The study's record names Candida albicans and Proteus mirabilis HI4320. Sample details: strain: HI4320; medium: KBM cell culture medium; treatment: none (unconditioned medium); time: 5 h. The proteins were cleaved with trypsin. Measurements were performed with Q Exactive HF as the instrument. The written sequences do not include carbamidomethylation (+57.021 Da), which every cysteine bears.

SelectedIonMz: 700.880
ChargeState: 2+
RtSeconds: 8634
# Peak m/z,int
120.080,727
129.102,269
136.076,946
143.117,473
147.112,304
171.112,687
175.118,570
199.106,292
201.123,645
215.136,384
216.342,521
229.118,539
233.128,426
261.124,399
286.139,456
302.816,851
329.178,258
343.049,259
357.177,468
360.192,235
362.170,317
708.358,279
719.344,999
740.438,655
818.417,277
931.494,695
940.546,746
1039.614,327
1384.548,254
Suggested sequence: GLDAILVPGGFGER [99%]
Elemental formula: C63H101N17O19 | Theoretical neutral mass: 1399.7460 Da | Share of listed intensity explained: 39% | Taxon: Proteus mirabilis | Precursor neutral mass: 1399.745 Da
Ions assigned:
immonium F 120.080
a2 143.117
b2 171.112
y1 175.118
b3 286.139
a4 329.178
b4 357.177
y7 719.344
y8 818.417
y9 931.494